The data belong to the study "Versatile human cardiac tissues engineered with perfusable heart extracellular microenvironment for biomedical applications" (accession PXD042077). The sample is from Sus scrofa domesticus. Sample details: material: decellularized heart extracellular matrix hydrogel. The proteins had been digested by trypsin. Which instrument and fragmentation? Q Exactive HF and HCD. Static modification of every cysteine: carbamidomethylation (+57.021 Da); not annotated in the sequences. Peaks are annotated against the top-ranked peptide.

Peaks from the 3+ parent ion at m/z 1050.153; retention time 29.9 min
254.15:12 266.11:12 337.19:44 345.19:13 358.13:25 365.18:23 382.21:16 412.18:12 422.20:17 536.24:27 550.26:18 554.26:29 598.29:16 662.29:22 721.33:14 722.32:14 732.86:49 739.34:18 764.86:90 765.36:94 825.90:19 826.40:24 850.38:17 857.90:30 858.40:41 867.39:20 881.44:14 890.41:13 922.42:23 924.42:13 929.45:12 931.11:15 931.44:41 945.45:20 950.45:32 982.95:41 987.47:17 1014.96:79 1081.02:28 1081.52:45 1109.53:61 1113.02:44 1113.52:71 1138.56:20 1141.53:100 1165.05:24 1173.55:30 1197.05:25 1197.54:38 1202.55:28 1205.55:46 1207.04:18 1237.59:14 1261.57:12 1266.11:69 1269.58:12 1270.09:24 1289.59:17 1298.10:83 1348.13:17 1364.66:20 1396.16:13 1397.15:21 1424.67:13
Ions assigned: 254.15 (internal GPV), 345.19 (y3+), 358.13 (b4+), 382.21 (internal QGPV), 536.24 (b6-H2O+), 554.26 (b6+), 598.29 (y6-CH4SO+), 662.29 (y6+), 721.33 (b8-H2O+), 722.32 (b8-NH3+), 732.86 (y15-CH4SO++), 739.34 (b8+), 764.86 (y15++), 765.36 (y15++ iso1), 825.90 (y17-CH4SO++), 826.40 (y17-CH4SO++ iso1), 850.38 (b9-NH3+), 857.90 (y17++), 858.40 (y17++ iso1), 867.39 (b9+), 890.41 (y18-CH4SO++), 922.42 (y18++), 924.42 (b10+), 945.45 (y9+), 982.95 (y20-CH4SO++), 1014.96 (y20++), 1081.02 (y22-CH4SO++), 1081.52 (y22-CH4SO++ iso1), 1109.53 (y23-CH4SO++), 1113.02 (y22++), 1113.52 (y22++ iso1), 1138.56 (y12-CH4SO+), 1141.53 (y23++), 1173.55 (y24-CH4SO++), 1197.05 (y24-NH3++), 1202.55 (y12+), 1205.55 (y24++), 1237.59 (y25-CH4SO++), 1269.58 (y25++), 1270.09 (y25++ iso1), 1289.59 (y26-NH3++), 1298.10 (y26++), 1396.16 (y28++), 1424.67 (y29++)
Rank 1: GDQGPVGQQGPVGQEGEP(ox)GRP(ox)GSP(ox)GLP(ox)GM(ox)P(ox)GR [tentative]
Neutral mass: 3147.437 Da